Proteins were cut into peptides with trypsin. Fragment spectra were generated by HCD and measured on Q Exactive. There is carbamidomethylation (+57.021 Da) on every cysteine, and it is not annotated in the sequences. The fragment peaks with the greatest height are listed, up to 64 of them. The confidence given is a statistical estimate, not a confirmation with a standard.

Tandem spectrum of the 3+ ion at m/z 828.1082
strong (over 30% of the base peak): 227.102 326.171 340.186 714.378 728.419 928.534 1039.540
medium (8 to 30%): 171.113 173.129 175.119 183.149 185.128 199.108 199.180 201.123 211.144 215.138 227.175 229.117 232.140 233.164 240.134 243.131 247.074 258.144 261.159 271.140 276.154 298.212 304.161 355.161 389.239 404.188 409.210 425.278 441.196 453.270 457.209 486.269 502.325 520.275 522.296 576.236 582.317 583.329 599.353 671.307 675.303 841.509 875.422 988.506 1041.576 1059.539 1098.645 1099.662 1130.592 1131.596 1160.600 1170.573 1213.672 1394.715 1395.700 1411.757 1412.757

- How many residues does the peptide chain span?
  23 residues.

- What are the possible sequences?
  SKGNVIDPLDMVDGISLPELLEK
Assignment confidence: 99%

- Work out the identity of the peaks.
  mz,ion
276.154,y2
389.239,y3
502.325,y4
728.419,y6
841.509,y7
928.534,y8
1098.645,y10
1213.672,y11
486.269,b5
599.353,b6
714.378,b7
1039.540,b10
520.275,b10++
1170.573,b11
258.144,y2-H2O
199.108,b2-NH3
582.317,b6-NH3
171.113,int. GI
173.129,int. IS-CO
183.149,int. PL-CO
199.180,int. LL-CO
201.123,int. IS
211.144,int. PL
227.102,int. PE
227.175,int. LL
229.117,int. ID
247.074,int. DM
271.140,int. GNV
326.171,int. IDP
340.186,int. LPE
441.196,int. DPLD
453.270,int. LPEL
457.209,int. PLDM
671.307,int. PLDMVD

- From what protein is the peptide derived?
  Valine--tRNA ligase (valS, Q8XCB3), residues 558 to 580.

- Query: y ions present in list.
  y2, y3, y4, y6, y7, y8, y10 and y11.